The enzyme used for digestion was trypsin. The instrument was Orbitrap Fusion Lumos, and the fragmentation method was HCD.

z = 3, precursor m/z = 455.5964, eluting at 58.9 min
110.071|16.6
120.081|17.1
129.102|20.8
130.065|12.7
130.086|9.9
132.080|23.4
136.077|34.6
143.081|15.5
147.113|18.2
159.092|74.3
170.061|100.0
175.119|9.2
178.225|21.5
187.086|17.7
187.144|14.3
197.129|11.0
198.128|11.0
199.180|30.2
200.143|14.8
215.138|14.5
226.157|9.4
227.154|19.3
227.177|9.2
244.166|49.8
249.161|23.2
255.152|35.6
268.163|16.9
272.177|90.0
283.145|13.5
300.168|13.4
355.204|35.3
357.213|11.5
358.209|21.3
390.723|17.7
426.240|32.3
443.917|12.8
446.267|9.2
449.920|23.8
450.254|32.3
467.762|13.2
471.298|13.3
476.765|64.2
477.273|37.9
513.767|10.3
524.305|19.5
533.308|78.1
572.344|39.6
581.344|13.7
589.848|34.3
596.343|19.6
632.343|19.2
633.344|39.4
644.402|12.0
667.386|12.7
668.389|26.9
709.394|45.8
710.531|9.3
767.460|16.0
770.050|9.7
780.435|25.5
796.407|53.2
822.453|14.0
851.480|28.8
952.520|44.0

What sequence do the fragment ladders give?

The precursor sits at m/z 455.5964 with charge 3+, so the neutral mass is 1363.767 Da.

For the y series, read from the C-terminus and start from water plus a proton (19.018):
y1 147.113: +128.095 = K
y2 244.166: +97.053 = P
y3 358.209: +114.043 = N
y4 471.298: +113.089 = L/I
y5 572.344: +101.046 = T
y6 709.394: +137.050 = H
y7 780.435: +71.041 = A
y8 851.480: +71.045 = A
y9 952.520: +101.040 = T
Remainder from the last y ion to MH+: 412.25 = residues left unassigned

Combined: {412.25}TAAHTLNPK. These steps give only the mass of each gap. L is written for L/I.

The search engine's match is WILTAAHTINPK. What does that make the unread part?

Gap 412.25 -> WIL (412.247)
Whole peptide: calculated 1363.761 Da, measured 1363.767.

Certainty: 99%
Annotation: 110.071 Imm-H, 129.102 y1-H2O, 130.086 y1-NH3, 143.081 internal AA, 147.113 y1, 159.092 Imm-W, 187.144 internal LT-CO, 197.129 internal LT-H2O, 199.180 internal IL-CO, 215.138 internal LT, 226.157 y2-H2O, 227.177 internal IL, 244.166 y2, 272.177 a2, 300.168 b2, 355.204 y6++, 357.213 internal LTAA, 358.209 y3, 390.723 y7++, 426.240 y8++, 449.920 precursor-NH3+++, 450.254 precursor-NH3+++ iso1, 467.762 y9-H2O++, 471.298 y4, 476.765 y9++, 524.305 y10-H2O++, 533.308 y10++, 572.344 y5, 581.344 y11-NH3++, 589.848 y11++, 709.394 y6, 780.435 y7, 851.480 y8, 952.520 y9